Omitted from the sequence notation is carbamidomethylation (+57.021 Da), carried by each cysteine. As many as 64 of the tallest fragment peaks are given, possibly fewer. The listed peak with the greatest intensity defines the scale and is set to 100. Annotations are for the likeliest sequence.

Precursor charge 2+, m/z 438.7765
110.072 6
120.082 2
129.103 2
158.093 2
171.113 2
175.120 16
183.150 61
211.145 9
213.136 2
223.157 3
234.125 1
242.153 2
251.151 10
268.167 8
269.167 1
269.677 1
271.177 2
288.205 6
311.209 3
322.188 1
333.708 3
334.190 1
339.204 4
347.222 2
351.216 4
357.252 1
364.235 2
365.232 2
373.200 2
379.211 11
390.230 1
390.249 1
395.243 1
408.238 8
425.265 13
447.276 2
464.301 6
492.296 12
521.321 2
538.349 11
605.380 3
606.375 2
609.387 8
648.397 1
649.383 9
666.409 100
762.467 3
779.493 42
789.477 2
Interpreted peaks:
y1 +R	175.12
y2 +L	288.21
y3 +H	425.27
y4 +I	538.35
y4^2+	269.68
y5 +A	609.39
y6 +G	666.41
y6^2+	333.71
y7 +L	779.49
y7^2+	390.25
b2 +PL	211.15
b3 +G	268.17
b4 +A	339.20
y1-17	158.09
y2-17	271.18
y3-17	408.24
y4-17	521.32
y6-17	649.38
y7-17	762.47
a2	183.15
a4	311.21
internal-LG	171.11
internal-IH-28	223.16
internal-LGA	242.15
internal-IH	251.15
internal-AIH	322.19
internal-IHL	364.24
internal-GAIH	379.21
immonium H	110.07
Candidate sequences:
  PLGAIHLR - 0.99
Modified residues: none
Precursor mass error: +4.9 ppm
Matched intensity: 87%
Cleavages seen: 7 of 7
Organism: Homo sapiens
Neutral mass: 875.538 Da

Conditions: Sampled organism(s): Homo sapiens. Acquired with HCD fragmentation.